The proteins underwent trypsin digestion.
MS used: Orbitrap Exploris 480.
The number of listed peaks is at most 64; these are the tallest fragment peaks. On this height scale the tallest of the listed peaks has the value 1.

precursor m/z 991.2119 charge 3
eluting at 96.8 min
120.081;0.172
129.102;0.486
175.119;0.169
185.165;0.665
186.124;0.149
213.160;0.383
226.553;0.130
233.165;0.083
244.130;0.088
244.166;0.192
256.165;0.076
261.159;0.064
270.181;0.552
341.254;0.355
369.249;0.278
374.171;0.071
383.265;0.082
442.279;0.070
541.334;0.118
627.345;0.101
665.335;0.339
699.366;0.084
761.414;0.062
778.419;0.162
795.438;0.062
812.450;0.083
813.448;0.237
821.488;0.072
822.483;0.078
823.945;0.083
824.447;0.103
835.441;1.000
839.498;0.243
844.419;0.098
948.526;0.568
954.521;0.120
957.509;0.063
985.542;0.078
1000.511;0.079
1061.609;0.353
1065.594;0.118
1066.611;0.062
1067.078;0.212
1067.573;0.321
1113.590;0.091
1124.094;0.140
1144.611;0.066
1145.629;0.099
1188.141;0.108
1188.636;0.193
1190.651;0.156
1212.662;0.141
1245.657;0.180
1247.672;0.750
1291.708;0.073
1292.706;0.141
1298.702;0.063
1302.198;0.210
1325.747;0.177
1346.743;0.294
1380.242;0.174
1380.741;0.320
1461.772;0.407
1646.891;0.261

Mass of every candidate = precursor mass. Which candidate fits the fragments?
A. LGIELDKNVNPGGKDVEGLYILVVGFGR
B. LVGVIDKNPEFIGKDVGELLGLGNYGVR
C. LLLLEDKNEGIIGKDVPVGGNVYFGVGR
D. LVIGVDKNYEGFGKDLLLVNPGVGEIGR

It is B, LVGVIDKNPEFIGKDVGELLGLGNYGVR.

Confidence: 99%
Peak assignments: y8+ (835.441), y12+ (1247.672), a2+ (185.165), y9+ (948.526), b3+ (270.181), y14+ (1461.772), b2+ (213.160), a4+ (341.254), y10+ (1061.609), y6+ (665.335), y20++ 13C (1067.573), y26++ 13C (1380.741), y13+ (1346.743), b4+ (369.249), y16+ (1646.891), b8+ (839.498), b15++ (813.448), y20++ (1067.078), y24++ (1302.198), y22++ 13C (1188.636), y23++ (1245.657), b12+ (1325.747), y26++ (1380.242), immonium F (120.081), y1+ (175.119), y7+ (778.419), y11+ (1190.651), int(GK) (186.124), b11+ (1212.662), y21++ (1124.094), b10+ (1065.594), y22++ (1188.141), y16++ 13C (824.447), b22-NH3++ (1145.629), int(DK) (244.130), y16++ (823.945), int(FI-CO) (233.165), prec-NH3+++ (985.542), int(VGV) (256.165), b8-H2O+ (821.488), int(PEF) (374.171), int(FI) (261.159), y15++ (795.438)